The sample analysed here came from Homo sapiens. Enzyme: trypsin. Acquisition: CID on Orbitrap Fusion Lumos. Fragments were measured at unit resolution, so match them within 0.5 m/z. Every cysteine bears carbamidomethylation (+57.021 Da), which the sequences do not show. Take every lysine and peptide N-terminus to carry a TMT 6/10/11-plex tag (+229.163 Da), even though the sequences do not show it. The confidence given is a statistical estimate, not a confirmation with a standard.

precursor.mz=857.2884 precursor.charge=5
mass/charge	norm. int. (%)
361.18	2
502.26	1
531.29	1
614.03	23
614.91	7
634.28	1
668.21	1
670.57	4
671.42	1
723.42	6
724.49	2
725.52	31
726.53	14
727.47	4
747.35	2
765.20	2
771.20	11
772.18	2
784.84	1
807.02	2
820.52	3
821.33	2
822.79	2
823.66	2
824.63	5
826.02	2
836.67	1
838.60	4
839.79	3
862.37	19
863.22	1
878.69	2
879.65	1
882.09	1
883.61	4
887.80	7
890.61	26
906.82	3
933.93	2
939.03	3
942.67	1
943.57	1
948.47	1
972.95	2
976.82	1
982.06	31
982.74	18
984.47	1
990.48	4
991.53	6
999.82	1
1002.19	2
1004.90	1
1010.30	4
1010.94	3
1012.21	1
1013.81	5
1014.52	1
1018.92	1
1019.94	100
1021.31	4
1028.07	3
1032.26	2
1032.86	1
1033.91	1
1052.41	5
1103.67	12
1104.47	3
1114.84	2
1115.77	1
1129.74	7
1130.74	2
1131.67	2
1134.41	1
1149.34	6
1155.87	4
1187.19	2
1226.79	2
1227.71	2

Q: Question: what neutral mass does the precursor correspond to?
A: 4281.406 Da, which is the difference m/z − 1.00728 multiplied by 5.

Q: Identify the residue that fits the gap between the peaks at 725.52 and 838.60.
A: The observed gap, 113.08, agrees with the residue mass of leucine or isoleucine (L/I), 113.08.

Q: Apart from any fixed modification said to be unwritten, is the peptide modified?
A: No, none.

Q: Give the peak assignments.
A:
614.03,y11++
670.57,y12++
725.52,y6+
726.53,y6+ 13C
838.60,y7+
982.06,b22+++
1019.94,b23+++
1103.67,b26+++
1129.74,y10+
1130.74,y10+ 13C
1155.87,b15++

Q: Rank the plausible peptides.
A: ETAPVSQPENKPESKPGPVGPELPPGHIPIQVIR
Est. probability: 99%

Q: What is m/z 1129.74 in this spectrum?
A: m/z 1129.74 corresponds to y10+, i.e. the last 10 residues (PGHIPIQVIR), charge 1+.

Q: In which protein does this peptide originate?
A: BAG family molecular chaperone regulator 3 (BAG3, O95817), residues 310 to 343.

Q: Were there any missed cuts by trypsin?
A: Count: 0.

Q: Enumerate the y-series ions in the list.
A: y6, y7, y10, y11 and y12.